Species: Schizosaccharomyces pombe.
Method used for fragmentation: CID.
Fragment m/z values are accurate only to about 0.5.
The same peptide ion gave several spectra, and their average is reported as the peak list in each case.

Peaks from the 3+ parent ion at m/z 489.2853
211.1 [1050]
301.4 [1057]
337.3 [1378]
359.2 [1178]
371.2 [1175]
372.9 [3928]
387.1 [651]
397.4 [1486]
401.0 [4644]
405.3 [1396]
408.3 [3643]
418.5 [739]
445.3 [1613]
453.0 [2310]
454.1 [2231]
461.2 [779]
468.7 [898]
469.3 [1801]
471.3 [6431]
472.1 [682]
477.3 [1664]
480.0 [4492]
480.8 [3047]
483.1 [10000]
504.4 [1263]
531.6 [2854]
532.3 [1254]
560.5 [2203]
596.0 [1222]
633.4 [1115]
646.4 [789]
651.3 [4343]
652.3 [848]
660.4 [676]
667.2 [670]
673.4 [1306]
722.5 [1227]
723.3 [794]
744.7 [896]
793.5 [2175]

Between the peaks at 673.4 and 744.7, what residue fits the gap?
The separation is 71.3, consistent with alanine (A) at residue mass 71.0.

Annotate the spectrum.
y3 405.3, y4 504.4, y5 651.3, y6 722.5, y7 793.5, y7^2+ 397.4, b6 673.4, b6^2+ 337.3, b7 744.7, b7^2+ 372.9, b8^2+ 408.3, b10^2+ 531.6, b11^2+ 596.0, b12^2+ 660.4, y5-18 633.4, y5 M+1 652.3

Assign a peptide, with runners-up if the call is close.
HLPLVLAAFVEEK 99%